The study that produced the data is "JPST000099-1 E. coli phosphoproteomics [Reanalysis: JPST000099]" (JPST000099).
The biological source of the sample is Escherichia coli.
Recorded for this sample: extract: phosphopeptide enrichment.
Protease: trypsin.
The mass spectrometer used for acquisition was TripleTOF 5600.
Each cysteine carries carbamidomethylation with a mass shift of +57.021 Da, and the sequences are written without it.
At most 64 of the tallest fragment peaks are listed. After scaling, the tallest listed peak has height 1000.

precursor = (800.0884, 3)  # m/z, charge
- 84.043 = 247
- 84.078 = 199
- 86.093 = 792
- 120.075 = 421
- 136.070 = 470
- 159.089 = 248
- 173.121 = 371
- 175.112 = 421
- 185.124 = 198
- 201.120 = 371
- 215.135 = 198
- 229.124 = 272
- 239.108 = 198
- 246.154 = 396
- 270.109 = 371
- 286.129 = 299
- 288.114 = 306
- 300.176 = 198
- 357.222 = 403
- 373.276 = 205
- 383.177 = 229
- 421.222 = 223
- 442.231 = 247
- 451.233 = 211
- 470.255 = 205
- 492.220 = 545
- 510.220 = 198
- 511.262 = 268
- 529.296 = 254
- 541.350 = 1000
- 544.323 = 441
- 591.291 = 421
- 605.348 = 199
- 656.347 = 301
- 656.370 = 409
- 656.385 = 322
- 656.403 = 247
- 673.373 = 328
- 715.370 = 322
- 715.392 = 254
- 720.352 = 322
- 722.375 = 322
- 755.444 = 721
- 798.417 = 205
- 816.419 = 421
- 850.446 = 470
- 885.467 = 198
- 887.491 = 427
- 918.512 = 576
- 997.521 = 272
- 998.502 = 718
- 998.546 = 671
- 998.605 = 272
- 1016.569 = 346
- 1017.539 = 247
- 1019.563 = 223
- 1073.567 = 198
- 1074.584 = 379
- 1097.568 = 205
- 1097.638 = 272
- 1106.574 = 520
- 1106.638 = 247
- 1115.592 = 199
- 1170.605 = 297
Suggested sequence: KGETLADTISVISTYVDAIVM[Oxidation]R (90%)
Modifications: oxidation on M21
Elemental formula: C104H176N26O36S
Calculated monoisotopic mass: 2397.2461 Da
Error: -1.1 ppm
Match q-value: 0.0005
Species: Escherichia coli
Order taken from the database: K1-L5, A6-D7, I9-V11, S13-D17, A18-I19, V20-R22
Interpreted peaks: 421.22 (y3), 605.35 (y5), 1170.61 (y10), 529.30 (b5), 715.37 (b7), 816.42 (b8), 1115.59 (b11), 541.35 (y5-CH4SO), 755.44 (y7-CH4SO), 918.51 (y8-CH4SO), 1019.56 (y9-CH4SO), 798.42 (b8-H2O), 998.50 (b10-H2O), 1097.57 (b11-H2O)